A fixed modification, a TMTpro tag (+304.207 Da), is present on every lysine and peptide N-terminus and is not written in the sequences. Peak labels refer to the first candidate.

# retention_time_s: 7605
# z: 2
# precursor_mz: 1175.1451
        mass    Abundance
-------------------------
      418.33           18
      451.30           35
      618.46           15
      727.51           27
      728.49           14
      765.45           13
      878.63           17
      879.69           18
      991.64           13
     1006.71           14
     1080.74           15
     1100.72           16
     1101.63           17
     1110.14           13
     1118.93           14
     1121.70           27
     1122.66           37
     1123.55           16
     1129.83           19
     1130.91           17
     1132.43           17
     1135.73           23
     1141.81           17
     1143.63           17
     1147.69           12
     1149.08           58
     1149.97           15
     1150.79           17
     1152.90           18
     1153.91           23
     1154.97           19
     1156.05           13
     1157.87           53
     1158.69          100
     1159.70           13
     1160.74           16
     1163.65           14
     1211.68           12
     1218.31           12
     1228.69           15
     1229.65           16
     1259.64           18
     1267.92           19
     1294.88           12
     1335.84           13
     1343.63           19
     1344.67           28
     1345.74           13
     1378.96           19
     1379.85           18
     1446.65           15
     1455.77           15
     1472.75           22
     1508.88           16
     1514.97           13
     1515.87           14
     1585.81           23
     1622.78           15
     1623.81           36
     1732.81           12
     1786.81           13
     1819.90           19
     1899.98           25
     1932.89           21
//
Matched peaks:
- 451.30: y1
- 727.51: y3
- 1100.72: y6
- 1228.69: y7
- 1343.63: y8
- 418.33: b1
- 618.46: b3
- 765.45: b4
- 878.63: b5
- 1006.71: b6
- 1121.70: b7
- 1622.78: b11
- 1211.68: y7-NH3
- 728.49: y3 M+1
Call: ILSFIQDQEEDYLK
Reliability: 0.99
Mods: only the fixed ones; Elemental formula: C95[13C]14H171N19[15N]4O33; Monoisotopic mass: 2348.2761 Da; Intensity explained: 20%; Cleavages seen: 9 of 13; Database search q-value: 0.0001; Source protein: Condensin-2 complex subunit G2 (NCAPG2, Q86XI2); Position in protein: 858-871; Measured neutral mass: 2348.276 Da; Residues whose order the peaks leave open: L2-S3, E9-D11, Y12-L13

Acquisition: The sample was obtained from Homo sapiens. Experimental condition: strain: HEK293T; material: cultured cells; extract: AHA-labelled newly synthesized proteins, streptavidin enrichment. Digest: trypsin. Recorded with CID fragmentation (instrument: Orbitrap Fusion Lumos). Fragment m/z values are accurate only to about 0.5.